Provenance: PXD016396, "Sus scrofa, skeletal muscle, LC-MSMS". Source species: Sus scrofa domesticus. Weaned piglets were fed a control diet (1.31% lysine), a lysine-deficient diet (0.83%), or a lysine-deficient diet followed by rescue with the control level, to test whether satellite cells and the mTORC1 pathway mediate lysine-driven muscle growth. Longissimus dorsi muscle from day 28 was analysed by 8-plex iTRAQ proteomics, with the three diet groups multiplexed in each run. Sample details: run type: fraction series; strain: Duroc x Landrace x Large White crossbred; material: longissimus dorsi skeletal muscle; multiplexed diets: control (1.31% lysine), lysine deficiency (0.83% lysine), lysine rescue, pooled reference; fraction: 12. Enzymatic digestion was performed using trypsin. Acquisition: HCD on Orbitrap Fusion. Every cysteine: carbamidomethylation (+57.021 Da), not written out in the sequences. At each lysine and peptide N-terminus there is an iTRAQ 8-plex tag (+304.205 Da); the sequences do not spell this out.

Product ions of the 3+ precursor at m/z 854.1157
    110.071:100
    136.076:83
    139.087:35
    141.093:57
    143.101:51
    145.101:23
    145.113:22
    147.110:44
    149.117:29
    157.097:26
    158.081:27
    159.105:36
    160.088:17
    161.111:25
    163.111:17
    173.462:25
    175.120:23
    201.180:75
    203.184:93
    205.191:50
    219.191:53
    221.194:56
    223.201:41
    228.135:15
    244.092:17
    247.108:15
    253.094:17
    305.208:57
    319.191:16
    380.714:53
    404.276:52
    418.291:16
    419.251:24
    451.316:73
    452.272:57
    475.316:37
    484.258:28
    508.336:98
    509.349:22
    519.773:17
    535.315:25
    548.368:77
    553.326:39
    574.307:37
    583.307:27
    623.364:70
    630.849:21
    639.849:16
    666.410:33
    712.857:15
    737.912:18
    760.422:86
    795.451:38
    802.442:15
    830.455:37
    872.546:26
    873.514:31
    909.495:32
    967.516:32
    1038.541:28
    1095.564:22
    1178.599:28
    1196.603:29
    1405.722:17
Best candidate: FTIENEGTYTVQIHDGK - confident, 99%
Molecular formula: C100[13C]14H178N28[15N]2O36; Matched intensity: 36%; Cleavages seen: 12 of 16; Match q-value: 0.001; Neutral mass: 2559.325 Da
Fragment ions: 110.07 -> imm(H), 136.08 -> imm(Y), 380.71 -> y4²⁺, 451.32 -> y1, 508.34 -> y2, 535.32 -> b2-H2O, 553.33 -> b2, 623.36 -> y3, 666.41 -> b3, 760.42 -> y4, 795.45 -> b4, 873.51 -> y5, 909.50 -> b5, 1038.54 -> b6, 1095.56 -> b7, 1178.60 -> b8-H2O, 1196.60 -> b8